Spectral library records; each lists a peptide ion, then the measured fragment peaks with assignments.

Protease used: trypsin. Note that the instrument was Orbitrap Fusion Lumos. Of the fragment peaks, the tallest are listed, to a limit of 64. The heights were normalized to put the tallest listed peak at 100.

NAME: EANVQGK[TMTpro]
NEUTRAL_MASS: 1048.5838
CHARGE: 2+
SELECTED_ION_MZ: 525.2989
183.076=20 <b2-H2O>
186.087=9 <int AN>
186.123=14 <int NV-CO>
201.087=8 <b2>
201.123=4
214.119=4 <int NV>
226.822=29
229.118=4
252.098=5
254.674=4
269.125=3
274.690=3
297.119=46 <b3-H2O>
305.214=5 <tag ion>
309.698=12
310.191=4
315.130=36 <b3>
343.160=3
351.165=12
368.192=11
386.203=7 <a4>
388.289=7
396.188=8 <b4-H2O>
414.198=5 <b4>
451.320=26 <y1>
508.341=100 <y2>
516.792=2
548.372=24
618.391=9 <y3-H2O>
619.373=37 <y3-NH3>
635.404=5
636.400=60 <y3>
641.402=2
646.387=5
735.466=9 <y4>
821.493=2
867.388=2
871.429=2
//
Posterior probability: 99%